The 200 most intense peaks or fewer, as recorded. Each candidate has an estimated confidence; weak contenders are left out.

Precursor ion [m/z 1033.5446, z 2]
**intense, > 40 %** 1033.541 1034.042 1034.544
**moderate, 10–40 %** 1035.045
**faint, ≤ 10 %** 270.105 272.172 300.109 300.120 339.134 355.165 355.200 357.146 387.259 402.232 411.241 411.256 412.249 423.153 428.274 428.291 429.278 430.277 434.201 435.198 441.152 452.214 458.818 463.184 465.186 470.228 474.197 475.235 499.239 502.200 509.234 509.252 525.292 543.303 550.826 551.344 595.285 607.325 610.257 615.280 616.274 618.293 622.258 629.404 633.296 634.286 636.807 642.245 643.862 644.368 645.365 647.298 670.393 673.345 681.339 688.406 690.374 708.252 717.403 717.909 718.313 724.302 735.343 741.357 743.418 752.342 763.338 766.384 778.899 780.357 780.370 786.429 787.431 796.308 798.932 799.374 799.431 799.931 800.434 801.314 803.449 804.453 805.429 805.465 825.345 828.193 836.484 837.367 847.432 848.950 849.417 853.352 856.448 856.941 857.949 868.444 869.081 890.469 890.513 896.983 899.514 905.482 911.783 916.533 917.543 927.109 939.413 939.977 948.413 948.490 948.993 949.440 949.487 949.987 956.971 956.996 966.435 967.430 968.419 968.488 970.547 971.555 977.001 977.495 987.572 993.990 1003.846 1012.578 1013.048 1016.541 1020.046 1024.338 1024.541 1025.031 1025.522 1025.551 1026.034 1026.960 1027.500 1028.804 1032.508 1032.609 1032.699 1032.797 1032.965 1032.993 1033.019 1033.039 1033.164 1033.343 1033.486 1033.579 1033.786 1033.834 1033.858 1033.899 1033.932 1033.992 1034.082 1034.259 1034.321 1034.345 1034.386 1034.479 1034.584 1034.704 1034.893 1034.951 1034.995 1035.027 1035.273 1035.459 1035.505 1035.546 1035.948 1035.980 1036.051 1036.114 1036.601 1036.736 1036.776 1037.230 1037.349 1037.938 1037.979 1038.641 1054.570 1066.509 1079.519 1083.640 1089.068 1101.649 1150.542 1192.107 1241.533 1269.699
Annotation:
  272.172 y2 +PR
  428.274 y3 +R
  543.303 y4 +D
  690.374 y5 +F
  803.449 y6 +L
  916.533 y7 +L
  987.572 y8 +A
  550.826 y9^2 +I
  643.862 y11^2 +GE
  717.403 y12^2 +F
  798.932 y13^2 +Y
  856.448 y14^2 +D
  948.490 y16^2 +PS
  977.001 y17^2 +G
  355.200 b4
  470.228 b5 +D
  633.296 b6 +Y
  780.357 b7 +F
  837.367 b8 +G
  966.435 b9 +E
  1079.519 b10 +I
  1150.542 b11 +A
  411.241 y3-NH3
  525.292 y4-H2O
  673.345 y5-NH3
  786.429 y6-NH3
  899.514 y7-NH3
  970.547 y8-NH3
  1083.640 y9-NH3
  1269.699 y11-NH3
  847.432 y14-H2O^2
  939.977 y16-NH3^2
  968.488 y17-NH3^2
  452.214 b5-H2O
  615.280 b6-H2O
  948.413 b9-H2O
  1024.541 precursor-H2O^2
  1033.541 precursor^2
  300.120 internal PSD
  463.184 internal PSDY
  610.257 internal PSDYF
  429.278 y3 13C
  430.277 y3 13C2
  717.909 y12^2 13C
  787.431 y6-NH3 13C
  799.431 y13^2 13C
  799.931 y13^2 13C2
  800.434 y13^2 13C3
  804.453 y6 13C
  948.993 y16^2 13C
  949.487 y16^2 13C2
  949.987 y16^2 13C3
  971.555 y8-NH3 13C
  977.495 y17^2 13C
Interpretation: LGPSDYFGEIALLFDRPR (near certain)
Modifications: none | Theoretical neutral mass: 2065.0633 Da | Share of listed intensity explained: 31% | Cleavages seen: 15 of 17 | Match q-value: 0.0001

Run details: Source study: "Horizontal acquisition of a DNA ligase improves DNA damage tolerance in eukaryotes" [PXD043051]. Species sampled: Adineta vaga. The sample: material: whole animal soluble protein extract. Digestion: trypsin. Data acquired on timsTOF Pro.